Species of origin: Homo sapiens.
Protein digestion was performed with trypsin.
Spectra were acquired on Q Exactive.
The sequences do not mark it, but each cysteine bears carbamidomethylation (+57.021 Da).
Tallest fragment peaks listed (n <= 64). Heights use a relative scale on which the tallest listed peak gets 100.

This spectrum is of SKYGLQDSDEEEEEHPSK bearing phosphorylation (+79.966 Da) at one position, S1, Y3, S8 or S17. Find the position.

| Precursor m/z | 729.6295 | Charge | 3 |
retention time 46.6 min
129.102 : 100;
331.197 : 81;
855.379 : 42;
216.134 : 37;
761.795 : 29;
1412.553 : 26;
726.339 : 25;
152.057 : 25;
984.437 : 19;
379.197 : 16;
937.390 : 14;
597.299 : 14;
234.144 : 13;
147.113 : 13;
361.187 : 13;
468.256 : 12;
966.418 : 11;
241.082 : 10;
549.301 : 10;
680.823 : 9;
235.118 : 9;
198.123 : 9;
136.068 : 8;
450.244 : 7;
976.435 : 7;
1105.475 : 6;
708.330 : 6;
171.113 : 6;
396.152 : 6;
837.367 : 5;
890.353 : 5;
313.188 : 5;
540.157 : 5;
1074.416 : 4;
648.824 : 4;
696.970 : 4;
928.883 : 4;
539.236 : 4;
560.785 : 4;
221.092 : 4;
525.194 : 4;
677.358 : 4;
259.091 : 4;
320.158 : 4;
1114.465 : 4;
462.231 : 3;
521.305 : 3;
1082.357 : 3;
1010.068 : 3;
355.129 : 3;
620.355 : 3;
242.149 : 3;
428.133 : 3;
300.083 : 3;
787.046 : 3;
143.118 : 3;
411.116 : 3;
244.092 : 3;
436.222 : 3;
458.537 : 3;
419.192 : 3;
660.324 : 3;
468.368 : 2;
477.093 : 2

Agreement with b3 at 379.197, b5 at 549.301 and b6 at 677.358 is found for S8 but not for Y3. Placement on S8 fits b3 at 379.197, b5 at 549.301 and b6 at 677.358; placement on S1 does not. What is seen for y3 at 331.197, y6 at 726.339 and y7 at 855.379 fits S8 and does not fit S17. The modified residue is S8: SKYGLQDS[Phospho]DEEEEEHPSK.

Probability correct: 0.99
Identified fragments: 129.102 [y1-H2O], 331.197 [y3], 855.379 [y7], 216.134 [b2], 1412.553 [y12-H3PO4], 726.339 [y6], 984.437 [y8], 379.197 [b3], 937.390 [y16-H3PO4++], 597.299 [y5], 234.144 [y2], 147.113 [y1], 361.187 [b3-H2O], 468.256 [y4], 966.418 [y8-H2O], 241.082 [internal-EE-H2O], 549.301 [b5], 235.118 [internal-HP], 198.123 [b2-H2O], 450.244 [y4-H2O], 976.435 [b9-H3PO4], 1105.475 [b10-H3PO4], 708.330 [y6-H2O], 171.113 [internal-GL], 396.152 [internal-EEH], 837.367 [y7-H2O], 313.188 [y3-H2O], 1074.416 [b9], 696.970 [precursor-H3PO4+++], 221.092 [internal-YG], 525.194 [internal-EEEH], 677.358 [b6], 259.091 [internal-EE], 462.231 [internal-YGLQ], 521.305 [a5], 242.149 [internal-LQ], 143.118 [internal-GL-CO], 244.092 [internal-QD], 436.222 [b4], 419.192 [b4-NH3], 660.324 [b6-NH3]